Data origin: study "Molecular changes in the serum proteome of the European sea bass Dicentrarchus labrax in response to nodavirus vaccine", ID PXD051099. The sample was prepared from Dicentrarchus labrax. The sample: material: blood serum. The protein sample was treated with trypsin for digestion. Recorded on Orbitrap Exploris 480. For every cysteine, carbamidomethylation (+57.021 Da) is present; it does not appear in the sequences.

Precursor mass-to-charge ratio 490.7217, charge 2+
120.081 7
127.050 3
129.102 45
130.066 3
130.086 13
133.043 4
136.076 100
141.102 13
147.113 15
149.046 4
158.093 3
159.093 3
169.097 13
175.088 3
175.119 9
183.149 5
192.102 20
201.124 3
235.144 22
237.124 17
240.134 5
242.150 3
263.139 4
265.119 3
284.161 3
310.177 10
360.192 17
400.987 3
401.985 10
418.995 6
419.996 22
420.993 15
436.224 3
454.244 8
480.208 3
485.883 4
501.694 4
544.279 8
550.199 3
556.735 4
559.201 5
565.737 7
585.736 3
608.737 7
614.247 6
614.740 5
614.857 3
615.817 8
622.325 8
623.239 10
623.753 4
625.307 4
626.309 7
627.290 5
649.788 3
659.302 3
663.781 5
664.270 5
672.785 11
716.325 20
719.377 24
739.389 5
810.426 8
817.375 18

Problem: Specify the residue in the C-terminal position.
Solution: K (lysine).

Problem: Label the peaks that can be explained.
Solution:
ion	m/z
y1 +K	147.113
y2 +Y	310.177
y4 +SF	544.279
y5 +D	659.302
y6 +G	716.325
y7 +T	817.375
b2 +YT	265.119
y1-H2O	129.102
y1-NH3	130.086
a2	237.124
F immonium	120.081
Y immonium	136.076

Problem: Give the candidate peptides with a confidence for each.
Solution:
1. YTGDSFYK, secure

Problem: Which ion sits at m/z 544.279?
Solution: m/z 544.279 is identified as y4, representing the last 4 residues (SFYK), charge 1+.

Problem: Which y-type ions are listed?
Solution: y1, y2, y4, y5, y6 and y7.

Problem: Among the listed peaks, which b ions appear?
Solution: b2.

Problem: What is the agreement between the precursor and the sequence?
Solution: The theoretical m/z is 490.7216, which gives an error of +0.1 ppm.